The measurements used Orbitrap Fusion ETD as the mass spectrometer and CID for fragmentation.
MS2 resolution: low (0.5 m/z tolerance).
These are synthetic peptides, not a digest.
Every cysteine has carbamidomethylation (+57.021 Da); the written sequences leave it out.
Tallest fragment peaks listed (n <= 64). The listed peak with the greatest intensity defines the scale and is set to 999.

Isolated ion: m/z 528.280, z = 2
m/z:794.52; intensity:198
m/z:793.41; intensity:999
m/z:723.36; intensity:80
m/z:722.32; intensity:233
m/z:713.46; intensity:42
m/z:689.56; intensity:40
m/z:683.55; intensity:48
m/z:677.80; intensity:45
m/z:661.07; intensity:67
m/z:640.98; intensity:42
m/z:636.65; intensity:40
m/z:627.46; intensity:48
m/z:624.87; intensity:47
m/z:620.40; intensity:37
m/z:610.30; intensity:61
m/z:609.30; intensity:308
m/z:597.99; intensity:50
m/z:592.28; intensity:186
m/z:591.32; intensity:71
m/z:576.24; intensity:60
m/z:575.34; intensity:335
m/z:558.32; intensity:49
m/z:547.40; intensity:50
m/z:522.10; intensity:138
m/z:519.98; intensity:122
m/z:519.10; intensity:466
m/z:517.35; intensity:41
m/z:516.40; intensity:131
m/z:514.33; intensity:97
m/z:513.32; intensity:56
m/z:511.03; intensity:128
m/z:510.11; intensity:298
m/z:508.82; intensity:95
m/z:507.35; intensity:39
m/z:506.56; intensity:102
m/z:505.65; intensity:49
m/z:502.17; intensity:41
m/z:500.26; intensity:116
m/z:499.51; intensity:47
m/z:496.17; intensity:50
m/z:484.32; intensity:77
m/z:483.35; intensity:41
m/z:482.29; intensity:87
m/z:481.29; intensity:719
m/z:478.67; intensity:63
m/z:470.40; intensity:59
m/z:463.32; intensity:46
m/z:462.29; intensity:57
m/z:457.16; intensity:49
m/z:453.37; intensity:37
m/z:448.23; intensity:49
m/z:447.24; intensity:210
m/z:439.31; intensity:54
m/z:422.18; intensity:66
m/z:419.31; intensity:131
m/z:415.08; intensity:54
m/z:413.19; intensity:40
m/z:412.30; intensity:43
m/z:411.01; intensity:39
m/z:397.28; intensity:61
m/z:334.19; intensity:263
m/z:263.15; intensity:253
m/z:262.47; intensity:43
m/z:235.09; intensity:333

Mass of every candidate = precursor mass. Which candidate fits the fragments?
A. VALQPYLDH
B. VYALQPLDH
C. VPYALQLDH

VYALQPLDH, listed as B. The counts of b and y ions that match are 4 for A, 10 for B and 2 for C.

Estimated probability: 99%
Labelled peaks: 235.09 -> a2 | 263.15 -> b2 | 334.19 -> b3 | 419.31 -> a4 | 447.24 -> b4 | 448.23 -> b4 M+1 | 481.29 -> y4 | 482.29 -> y4 M+1 | 519.10 -> prec-H2O(2+) | 558.32 -> b5-NH3 | 575.34 -> b5 | 576.24 -> b5 M+1 | 591.32 -> y5-H2O | 592.28 -> y5-NH3 | 609.30 -> y5 | 610.30 -> y5 M+1 | 722.32 -> y6 | 723.36 -> y6 M+1 | 793.41 -> y7 | 794.52 -> y7 M+1